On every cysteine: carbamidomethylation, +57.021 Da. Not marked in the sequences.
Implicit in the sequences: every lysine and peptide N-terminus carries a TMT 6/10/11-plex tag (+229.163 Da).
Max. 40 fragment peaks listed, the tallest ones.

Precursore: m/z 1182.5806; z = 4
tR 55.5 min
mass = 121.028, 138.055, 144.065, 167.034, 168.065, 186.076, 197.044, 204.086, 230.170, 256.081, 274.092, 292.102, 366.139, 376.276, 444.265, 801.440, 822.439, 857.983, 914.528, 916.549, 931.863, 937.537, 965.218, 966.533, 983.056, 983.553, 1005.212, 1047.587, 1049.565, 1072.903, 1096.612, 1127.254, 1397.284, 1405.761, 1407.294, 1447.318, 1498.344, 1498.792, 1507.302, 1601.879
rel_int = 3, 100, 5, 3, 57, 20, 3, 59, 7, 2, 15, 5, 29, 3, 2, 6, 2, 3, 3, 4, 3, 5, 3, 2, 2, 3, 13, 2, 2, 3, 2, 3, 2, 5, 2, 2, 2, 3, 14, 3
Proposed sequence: not identified
Precursor neutral mass: 4726.293 Da

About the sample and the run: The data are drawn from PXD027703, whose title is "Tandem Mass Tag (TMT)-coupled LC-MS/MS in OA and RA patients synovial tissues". Organism of origin: Homo sapiens. Conditions of this sample: run type: fraction series; material: synovial tissue; mixed groups: rheumatoid arthritis pools and osteoarthritis pools; extract: high pH reversed-phase peptide fraction. Enzymatic digestion was performed using trypsin. Spectra were recorded on Q Exactive using HCD fragmentation.